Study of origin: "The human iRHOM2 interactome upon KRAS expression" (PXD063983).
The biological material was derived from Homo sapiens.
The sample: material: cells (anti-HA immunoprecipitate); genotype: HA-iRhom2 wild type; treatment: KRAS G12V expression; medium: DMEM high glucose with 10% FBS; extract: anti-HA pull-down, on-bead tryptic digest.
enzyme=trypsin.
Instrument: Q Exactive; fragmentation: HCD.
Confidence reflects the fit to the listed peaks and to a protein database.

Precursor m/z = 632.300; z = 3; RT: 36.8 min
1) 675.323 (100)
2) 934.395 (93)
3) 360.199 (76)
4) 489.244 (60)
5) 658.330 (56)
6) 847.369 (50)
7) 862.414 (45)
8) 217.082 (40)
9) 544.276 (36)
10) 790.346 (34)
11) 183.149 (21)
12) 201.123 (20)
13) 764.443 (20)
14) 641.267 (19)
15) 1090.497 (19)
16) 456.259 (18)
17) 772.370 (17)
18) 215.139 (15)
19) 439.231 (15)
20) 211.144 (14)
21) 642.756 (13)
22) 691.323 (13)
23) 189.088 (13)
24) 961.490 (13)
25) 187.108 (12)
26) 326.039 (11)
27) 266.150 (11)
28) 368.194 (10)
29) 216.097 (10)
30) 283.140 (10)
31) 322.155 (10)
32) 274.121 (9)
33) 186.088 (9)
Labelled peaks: 186.09 [internal GQ], 187.11 [internal VS], 360.20 [y3], 439.23 [b5-17], 456.26 [b5], 489.24 [y4], 544.28 [b11-18(2+)], 658.33 [b6], 675.32 [y5], 790.35 [y6], 847.37 [y7], 862.41 [b8], 934.40 [y8], 961.49 [b9], 1090.50 [y10]
Proposed peptides: {"KGAAQW[Oxidation]FGVSGDWEGQR": 0.90}
PTMs: oxidation on W6
Theoretical neutral mass: 1893.8758 Da
Intensity explained: 70%
Cleavages seen: 10 of 16
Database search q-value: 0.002
Protein: Inactive rhomboid protein 2 (RHBDF2, Q6PJF5)
Order not shown by the fragments: K1-Q5, G15-R17